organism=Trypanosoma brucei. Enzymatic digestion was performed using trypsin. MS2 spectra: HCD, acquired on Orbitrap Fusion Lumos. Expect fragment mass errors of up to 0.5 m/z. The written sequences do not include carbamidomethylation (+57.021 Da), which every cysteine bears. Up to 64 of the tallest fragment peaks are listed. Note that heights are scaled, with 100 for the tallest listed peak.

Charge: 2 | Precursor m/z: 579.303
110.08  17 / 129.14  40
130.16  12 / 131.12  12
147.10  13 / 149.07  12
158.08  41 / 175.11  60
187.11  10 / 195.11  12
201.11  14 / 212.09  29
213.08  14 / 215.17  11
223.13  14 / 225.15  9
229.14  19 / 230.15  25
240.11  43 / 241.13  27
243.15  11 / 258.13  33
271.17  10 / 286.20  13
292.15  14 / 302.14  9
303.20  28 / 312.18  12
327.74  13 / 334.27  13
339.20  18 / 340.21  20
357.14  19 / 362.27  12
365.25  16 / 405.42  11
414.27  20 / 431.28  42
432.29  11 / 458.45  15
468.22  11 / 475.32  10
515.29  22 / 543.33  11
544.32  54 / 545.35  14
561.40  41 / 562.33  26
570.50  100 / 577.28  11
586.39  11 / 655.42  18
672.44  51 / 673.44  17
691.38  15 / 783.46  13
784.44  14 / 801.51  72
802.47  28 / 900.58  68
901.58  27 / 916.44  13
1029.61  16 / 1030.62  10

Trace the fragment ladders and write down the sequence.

Precursor record: m/z 579.303 | charge 2+ | neutral mass 1156.591 Da.

From the C-terminus, the y series, with water plus one proton (19.018) as its origin:
y1 175.11: +156.09 = R
y2 303.20: +128.09 = K/Q
y3 431.28: +128.08 = K/Q
y4 544.32: +113.04 = L/I
y5 672.44: +128.12 = K/Q
y6 801.51: +129.07 = E
y7 900.58: +99.07 = V
y8 1029.61: +129.03 = E
Taking the last y ion from MH+ leaves 127.99 = K/Q

Start at 1.007 (a proton) and follow the b series from the N-terminus:
b2 258.13: +257.12 = a gap (could be A + W, or C(+57.02) + P, or E + K/Q, or R + T, in either order)
b3 357.14: +99.01 = V

The peptide assignment is QEVEQLQQR, for which the calculated mass is 1156.584 Da. Telling L from I or K from Q takes more than these masses.

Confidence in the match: 0.99
Peak annotations:
mz,ion
158.08,y1-NH3
175.11,y1
230.15,a2
240.11,b2-H2O
258.13,b2
286.20,y2-NH3
303.20,y2
339.20,b3-H2O
340.21,b3-NH3
357.14,b3
414.27,y3-NH3
431.28,y3
432.29,y3 M+1
468.22,b4-H2O
515.29,y8²⁺
544.32,y4
545.35,y4 M+1
570.50,parent-H2O²⁺
655.42,y5-NH3
672.44,y5
673.44,y5 M+1
783.46,y6-H2O
784.44,y6-NH3
801.51,y6
802.47,y6 M+1
900.58,y7
901.58,y7 M+1
1029.61,y8
1030.62,y8 M+1